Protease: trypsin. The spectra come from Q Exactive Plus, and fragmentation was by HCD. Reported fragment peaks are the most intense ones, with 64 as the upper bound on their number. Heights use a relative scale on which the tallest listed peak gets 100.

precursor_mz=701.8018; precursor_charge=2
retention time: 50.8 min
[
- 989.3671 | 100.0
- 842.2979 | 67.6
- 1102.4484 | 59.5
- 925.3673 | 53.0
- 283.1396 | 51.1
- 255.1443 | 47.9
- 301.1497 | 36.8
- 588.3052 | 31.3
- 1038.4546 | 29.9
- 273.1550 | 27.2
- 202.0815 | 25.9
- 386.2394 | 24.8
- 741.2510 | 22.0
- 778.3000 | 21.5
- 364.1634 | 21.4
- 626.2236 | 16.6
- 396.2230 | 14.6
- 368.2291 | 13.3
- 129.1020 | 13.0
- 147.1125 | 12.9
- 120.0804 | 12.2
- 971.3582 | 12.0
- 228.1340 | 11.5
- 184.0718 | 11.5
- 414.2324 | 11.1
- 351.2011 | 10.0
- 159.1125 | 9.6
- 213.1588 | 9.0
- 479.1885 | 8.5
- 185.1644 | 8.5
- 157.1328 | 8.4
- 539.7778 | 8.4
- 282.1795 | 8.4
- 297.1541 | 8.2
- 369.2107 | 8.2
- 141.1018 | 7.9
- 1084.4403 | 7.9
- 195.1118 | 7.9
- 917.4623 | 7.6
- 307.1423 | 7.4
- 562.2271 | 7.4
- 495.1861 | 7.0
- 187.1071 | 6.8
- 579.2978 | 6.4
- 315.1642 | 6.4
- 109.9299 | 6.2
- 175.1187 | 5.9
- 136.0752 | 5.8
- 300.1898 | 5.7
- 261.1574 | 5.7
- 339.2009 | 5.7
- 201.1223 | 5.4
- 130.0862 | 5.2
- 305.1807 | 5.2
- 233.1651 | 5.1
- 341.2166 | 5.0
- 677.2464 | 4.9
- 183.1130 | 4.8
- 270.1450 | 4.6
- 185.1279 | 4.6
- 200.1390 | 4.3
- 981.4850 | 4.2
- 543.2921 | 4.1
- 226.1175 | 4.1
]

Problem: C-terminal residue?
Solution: K = lysine.

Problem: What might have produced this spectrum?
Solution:
* GGSVLFTDM[Oxidation]DGC[Carbamidomethyl]K - firm, 99%

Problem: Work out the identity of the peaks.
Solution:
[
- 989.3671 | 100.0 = y8
- 842.2979 | 67.6 = y7
- 1102.4484 | 59.5 = y9
- 925.3673 | 53.0 = y8-CH4SO
- 283.1396 | 51.1 = b4-H2O
- 255.1443 | 47.9 = ?
- 301.1497 | 36.8 = b4
- 588.3052 | 31.3 = ?
- 1038.4546 | 29.9 = y9-CH4SO
- 273.1550 | 27.2 = a4
- 202.0815 | 25.9 = b3
- 386.2394 | 24.8 = a5
- 741.2510 | 22.0 = y6
- 778.3000 | 21.5 = y7-CH4SO
- 364.1634 | 21.4 = y3
- 626.2236 | 16.6 = y5
- 396.2230 | 14.6 = b5-H2O
- 368.2291 | 13.3 = ?
- 129.1020 | 13.0 = y1-H2O
- 147.1125 | 12.9 = y1
- 120.0804 | 12.2 = immonium F
- 971.3582 | 12.0 = y8-H2O
- 228.1340 | 11.5 = ?
- 184.0718 | 11.5 = b3-H2O
- 414.2324 | 11.1 = b5
- 351.2011 | 10.0 = ?
- 159.1125 | 9.6 = int(SV-CO)
- 213.1588 | 9.0 = int(VL)
- 479.1885 | 8.5 = y4
- 185.1644 | 8.5 = int(VL-CO)
- 157.1328 | 8.4 = ?
- 539.7778 | 8.4 = ?
- 282.1795 | 8.4 = int(SVL-H2O)
- 297.1541 | 8.2 = ?
- 369.2107 | 8.2 = ?
- 141.1018 | 7.9 = ?
- 1084.4403 | 7.9 = y9-H2O
- 195.1118 | 7.9 = ?
- 917.4623 | 7.6 = ?
- 307.1423 | 7.4 = y2
- 562.2271 | 7.4 = y5-CH4SO
- 495.1861 | 7.0 = y8++
- 187.1071 | 6.8 = int(SV)
- 579.2978 | 6.4 = ?
- 315.1642 | 6.4 = ?
- 109.9299 | 6.2 = ?
- 175.1187 | 5.9 = ?
- 136.0752 | 5.8 = ?
- 300.1898 | 5.7 = int(SVL)
- 261.1574 | 5.7 = int(LF)
- 339.2009 | 5.7 = ?
- 201.1223 | 5.4 = ?
- 130.0862 | 5.2 = y1-NH3
- 305.1807 | 5.2 = ?
- 233.1651 | 5.1 = int(LF-CO)
- 341.2166 | 5.0 = ?
- 677.2464 | 4.9 = ?
- 183.1130 | 4.8 = ?
- 270.1450 | 4.6 = ?
- 185.1279 | 4.6 = ?
- 200.1390 | 4.3 = ?
- 981.4850 | 4.2 = ?
- 543.2921 | 4.1 = b6-H2O
- 226.1175 | 4.1 = ?
]

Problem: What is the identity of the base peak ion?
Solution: m/z 989.3671: y8, the last 8 residues (FTDMDGCK), charge 1+.